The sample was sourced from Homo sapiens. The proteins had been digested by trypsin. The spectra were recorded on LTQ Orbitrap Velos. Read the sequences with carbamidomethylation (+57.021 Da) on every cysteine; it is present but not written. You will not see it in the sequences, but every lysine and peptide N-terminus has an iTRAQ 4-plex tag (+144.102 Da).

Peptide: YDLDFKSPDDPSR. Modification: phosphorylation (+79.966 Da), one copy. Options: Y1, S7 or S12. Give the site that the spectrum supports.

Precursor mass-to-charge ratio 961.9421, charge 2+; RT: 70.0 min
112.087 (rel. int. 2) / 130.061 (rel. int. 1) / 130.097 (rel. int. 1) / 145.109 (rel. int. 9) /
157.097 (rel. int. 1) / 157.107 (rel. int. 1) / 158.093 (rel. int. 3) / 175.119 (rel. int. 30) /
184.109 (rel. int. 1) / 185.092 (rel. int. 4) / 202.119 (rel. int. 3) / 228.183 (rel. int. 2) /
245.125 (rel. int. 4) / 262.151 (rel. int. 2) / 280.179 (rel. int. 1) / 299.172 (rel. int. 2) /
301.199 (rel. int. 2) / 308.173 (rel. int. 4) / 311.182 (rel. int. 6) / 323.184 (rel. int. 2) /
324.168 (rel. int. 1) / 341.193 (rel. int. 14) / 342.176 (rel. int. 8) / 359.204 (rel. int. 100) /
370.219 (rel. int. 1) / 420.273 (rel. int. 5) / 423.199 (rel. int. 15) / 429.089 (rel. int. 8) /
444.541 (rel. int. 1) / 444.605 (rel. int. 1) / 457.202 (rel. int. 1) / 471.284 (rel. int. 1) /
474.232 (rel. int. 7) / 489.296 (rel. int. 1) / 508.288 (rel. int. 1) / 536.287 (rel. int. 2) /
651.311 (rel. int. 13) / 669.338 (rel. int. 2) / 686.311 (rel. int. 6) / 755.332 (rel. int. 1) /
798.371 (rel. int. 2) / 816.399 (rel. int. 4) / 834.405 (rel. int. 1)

Fits S7, not S12: y3+ at 359.204, y4+ at 474.232 and y6+ at 686.311. ion(s): b1+ at 308.173, b2+ at 423.199 and b4+ at 651.311 | fits: S7 | does not fit: Y1. The modification sits at S7, so the peptide is YDLDFKS(ph)PDDPSR.

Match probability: 99%
Ion assignments:
* 112.087 = imm. R-NH3
* 145.109 = whole tag
* 157.097 = int PS-CO
* 157.107 = y1-H2O+
* 158.093 = y1-NH3+
* 175.119 = y1+
* 185.092 = int PS
* 245.125 = y2-NH3+
* 262.151 = y2+
* 280.179 = a1+
* 308.173 = b1+
* 341.193 = y3-H2O+
* 342.176 = y3-NH3+
* 359.204 = y3+
* 420.273 = int FK
* 423.199 = b2+
* 457.202 = y4-NH3+
* 474.232 = y4+
* 508.288 = a3+
* 536.287 = b3+
* 651.311 = b4+
* 686.311 = y6+
* 755.332 = y7-H3PO4+